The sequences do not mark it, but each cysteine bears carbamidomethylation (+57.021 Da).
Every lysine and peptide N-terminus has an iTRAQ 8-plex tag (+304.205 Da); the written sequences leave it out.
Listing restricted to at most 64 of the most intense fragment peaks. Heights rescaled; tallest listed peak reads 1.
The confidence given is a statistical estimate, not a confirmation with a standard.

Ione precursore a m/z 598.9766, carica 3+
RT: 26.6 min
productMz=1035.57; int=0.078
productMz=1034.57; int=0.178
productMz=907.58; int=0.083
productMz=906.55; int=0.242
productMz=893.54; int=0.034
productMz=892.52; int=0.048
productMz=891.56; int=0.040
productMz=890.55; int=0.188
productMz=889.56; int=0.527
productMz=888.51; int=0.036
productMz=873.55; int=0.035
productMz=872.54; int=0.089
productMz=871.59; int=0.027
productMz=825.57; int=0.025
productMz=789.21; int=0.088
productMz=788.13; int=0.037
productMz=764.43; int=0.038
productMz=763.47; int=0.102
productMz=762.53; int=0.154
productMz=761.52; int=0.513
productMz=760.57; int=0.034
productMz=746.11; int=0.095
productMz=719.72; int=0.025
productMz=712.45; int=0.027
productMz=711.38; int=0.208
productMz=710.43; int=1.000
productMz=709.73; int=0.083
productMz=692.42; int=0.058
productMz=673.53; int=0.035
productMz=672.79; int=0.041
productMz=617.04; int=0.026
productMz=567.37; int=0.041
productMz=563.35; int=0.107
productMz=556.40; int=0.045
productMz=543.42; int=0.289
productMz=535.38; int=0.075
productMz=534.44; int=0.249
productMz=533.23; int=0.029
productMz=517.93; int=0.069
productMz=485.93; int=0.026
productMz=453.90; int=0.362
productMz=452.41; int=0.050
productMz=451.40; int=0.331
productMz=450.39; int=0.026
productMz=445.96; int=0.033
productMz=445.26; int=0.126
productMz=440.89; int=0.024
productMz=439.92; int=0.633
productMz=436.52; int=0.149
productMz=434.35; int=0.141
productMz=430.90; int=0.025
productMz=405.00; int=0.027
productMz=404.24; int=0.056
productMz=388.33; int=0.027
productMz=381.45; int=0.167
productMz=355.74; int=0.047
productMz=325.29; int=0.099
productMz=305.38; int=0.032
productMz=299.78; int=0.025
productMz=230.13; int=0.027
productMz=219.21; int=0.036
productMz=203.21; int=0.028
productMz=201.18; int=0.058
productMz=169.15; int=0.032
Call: EEM[Oxidation]PVQYM[Oxidation]K
Assignment confidence: very strong, 99%
Precursor error: -4.1 ppm; Intensity explained: 65%; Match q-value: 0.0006; From protein: Beta-hexosaminidase subunit alpha (Hexa, Q641X3); Residues: 393-401; Observed mass: 1793.908 Da; Order not fixed by the main ion series: none
Annotation:
  451.40 y1
  299.78 y2^2+
  761.52 y3
  381.45 y3^2+
  889.56 y4
  543.42 y6^2+
  617.04 y7^2+
  434.35 b1
  563.35 b2
  710.43 b3
  404.24 b4^2+
  906.55 b5
  453.90 b5^2+
  1034.57 b6
  517.93 b6^2+
  872.54 y4-NH3
  692.42 b3-H2O
  888.51 b5-H2O
  452.41 y1 isotope
  711.38 b3 isotope
  762.53 y3 isotope
  873.55 y4-NH3 isotope
  890.55 y4 isotope
  907.58 b5 isotope
  1035.57 b6 isotope

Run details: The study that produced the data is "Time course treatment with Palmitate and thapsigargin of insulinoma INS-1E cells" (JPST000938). The sample was obtained from Rattus rattus. Sample details: material: INS-1E insulinoma cells; strain: INS-1E. Enzyme used for proteolysis: trypsin. Instrument: LTQ Orbitrap Velos, CID. Fragment masses are of low resolution, good to about 0.5 m/z.